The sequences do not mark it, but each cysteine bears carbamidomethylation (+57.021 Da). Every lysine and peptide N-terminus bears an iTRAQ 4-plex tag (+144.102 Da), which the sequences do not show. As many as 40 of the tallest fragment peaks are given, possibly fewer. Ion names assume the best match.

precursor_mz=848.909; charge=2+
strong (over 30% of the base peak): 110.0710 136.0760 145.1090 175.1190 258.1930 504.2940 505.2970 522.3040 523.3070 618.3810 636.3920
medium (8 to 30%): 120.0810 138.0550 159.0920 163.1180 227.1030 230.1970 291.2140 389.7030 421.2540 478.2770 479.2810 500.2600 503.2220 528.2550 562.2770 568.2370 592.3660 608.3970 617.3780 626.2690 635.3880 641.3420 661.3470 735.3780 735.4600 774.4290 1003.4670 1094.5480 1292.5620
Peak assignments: 120.0810 -> imm. F, 136.0760 -> imm. Y, 145.1090 -> intact tag, 175.1190 -> y1, 230.1970 -> a1, 258.1930 -> b1, 1003.4670 -> y8, 1292.5620 -> y11
Putative peptide: IFSSDSYICFASR [90%]
Intensity explained: 23%
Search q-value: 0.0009
Protein: TBC1 domain family member 8 (Tbc1d8, Q9Z1A9)
Location: 320-332
Observed mass: 1695.803 Da
Residues the ladder does not order: S3-D5, S6-S12

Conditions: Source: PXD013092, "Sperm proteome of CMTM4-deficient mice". Organism: Mus musculus. Conditions of this sample: material: sperm; itraq mix: Cmtm4 knockout and wild type. Proteolytic enzyme: trypsin. What were the spectra measured on? Q Exactive.